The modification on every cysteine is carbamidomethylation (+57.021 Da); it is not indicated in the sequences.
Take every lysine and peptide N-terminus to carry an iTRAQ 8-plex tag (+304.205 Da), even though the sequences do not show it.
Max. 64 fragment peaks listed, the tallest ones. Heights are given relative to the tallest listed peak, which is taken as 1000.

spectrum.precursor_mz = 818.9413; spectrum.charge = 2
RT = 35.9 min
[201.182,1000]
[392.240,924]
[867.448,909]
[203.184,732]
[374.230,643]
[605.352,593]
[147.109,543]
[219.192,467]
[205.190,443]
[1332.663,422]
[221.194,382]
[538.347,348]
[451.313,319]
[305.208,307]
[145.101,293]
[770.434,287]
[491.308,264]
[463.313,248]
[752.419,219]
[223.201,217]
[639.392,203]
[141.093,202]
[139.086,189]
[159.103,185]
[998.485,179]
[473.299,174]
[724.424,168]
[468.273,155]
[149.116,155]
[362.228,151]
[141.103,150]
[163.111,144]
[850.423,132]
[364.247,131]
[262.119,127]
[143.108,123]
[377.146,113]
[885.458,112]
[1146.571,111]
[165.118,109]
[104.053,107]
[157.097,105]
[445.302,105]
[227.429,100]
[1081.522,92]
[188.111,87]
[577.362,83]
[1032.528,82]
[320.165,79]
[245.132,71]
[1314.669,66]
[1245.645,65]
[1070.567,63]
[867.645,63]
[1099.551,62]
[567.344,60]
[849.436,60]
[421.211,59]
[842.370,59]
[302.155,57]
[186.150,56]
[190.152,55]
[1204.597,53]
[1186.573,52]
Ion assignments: 451.313 is y1, 538.347 is y2, 639.392 is y3, 770.434 is y4, 885.458 is y5, 1032.528 is y6, 1146.571 is y7, 1245.645 is y8, 392.240 is b1, 491.308 is b2, 605.352 is b3, 752.419 is b4, 867.448 is b5, 998.485 is b6, 1186.573 is b8, 473.299 is b2-H2O, 849.436 is b5-H2O, 850.423 is b5-NH3, 1081.522 is b7-H2O, 364.247 is a1, 463.313 is a2, 577.362 is a3, 724.424 is a4, 262.119 is int. NF, 377.146 is int. NFD, 104.053 is imm. M
Peptide call: SVNFDMTSK
P(correct): 99%
Not ruled out: n/a
Theoretical neutral mass: 1635.8752 Da; Precursor error: -4.3 ppm; Share of listed intensity explained: 43%; Bonds covered: 8 of 8; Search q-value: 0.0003; Precursor neutral mass: 1635.868 Da; Stretches of unproven order: none

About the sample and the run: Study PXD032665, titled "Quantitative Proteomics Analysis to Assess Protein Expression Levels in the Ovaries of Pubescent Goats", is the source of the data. The analysed material came from Capra hircus. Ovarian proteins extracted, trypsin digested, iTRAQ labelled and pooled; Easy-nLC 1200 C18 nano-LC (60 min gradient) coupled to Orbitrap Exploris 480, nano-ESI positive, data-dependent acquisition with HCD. Conditions of this sample: strain: Anhui white goat; material: ovary; itraq mix: prepubertal and pubertal ovaries. Protease: trypsin.